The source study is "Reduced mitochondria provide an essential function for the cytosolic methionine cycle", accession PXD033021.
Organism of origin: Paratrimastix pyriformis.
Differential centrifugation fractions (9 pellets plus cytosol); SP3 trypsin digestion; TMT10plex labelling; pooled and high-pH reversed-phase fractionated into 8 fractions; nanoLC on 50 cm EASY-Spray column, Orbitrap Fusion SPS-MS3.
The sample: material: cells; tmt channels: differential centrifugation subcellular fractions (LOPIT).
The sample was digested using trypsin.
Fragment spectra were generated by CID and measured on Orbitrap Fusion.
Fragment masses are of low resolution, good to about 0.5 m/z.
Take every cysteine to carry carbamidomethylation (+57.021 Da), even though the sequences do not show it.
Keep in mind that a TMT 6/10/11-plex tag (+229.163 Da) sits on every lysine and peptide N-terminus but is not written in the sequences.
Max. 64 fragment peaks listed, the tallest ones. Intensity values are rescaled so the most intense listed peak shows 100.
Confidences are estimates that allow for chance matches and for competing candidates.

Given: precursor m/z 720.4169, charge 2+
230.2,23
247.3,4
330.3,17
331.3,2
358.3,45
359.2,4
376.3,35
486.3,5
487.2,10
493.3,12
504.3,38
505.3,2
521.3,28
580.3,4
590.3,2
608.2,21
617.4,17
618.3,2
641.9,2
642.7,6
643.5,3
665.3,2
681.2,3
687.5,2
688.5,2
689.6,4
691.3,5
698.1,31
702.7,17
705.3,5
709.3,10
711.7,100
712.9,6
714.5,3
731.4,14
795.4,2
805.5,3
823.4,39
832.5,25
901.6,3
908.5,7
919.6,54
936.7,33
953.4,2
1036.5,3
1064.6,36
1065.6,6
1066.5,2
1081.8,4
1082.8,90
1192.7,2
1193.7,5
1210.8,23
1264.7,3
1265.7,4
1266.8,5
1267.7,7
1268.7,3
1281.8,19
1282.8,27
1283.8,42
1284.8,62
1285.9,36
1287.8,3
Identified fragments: 330.3 -> a1+ | 358.3 -> b1+ | 376.3 -> y1+ | 486.3 -> y2-H2O+ | 487.2 -> y2-NH3+ | 493.3 -> a2+ | 504.3 -> y2+ | 505.3 -> y2+ isotope | 521.3 -> b2+ | 580.3 -> a3+ | 590.3 -> b3-H2O+ | 608.2 -> b3+ | 617.4 -> y3+ | 618.3 -> y3+ isotope | 691.3 -> b4-H2O+ | 709.3 -> b4+ | 711.7 -> parent-H2O++ | 714.5 -> y4-NH3+ | 731.4 -> y4+ | 795.4 -> a5+ | 805.5 -> b5-H2O+ | 823.4 -> b5+ | 832.5 -> y5+ | 901.6 -> y6-H2O+ | 908.5 -> a6+ | 919.6 -> y6+ | 936.7 -> b6+ | 1036.5 -> a7+ | 1064.6 -> b7+ | 1082.8 -> y7+
Best hit: QYSTNIQK
Confidence: firm, 99%
PTMs: only the fixed ones
Elemental formula: C58[13C]8H108N14[15N]2O19
Monoisotopic mass: 1438.8186 Da
Precursor error: +0.5 ppm
Share of listed intensity explained: 64%
Bonds covered: 7 of 7
Protein match: Vacuolar protein sorting 26 (Vps26) (PAPYR_9105, A0ABQ8U997)
Location: 140-147
Species: Paratrimastix pyriformis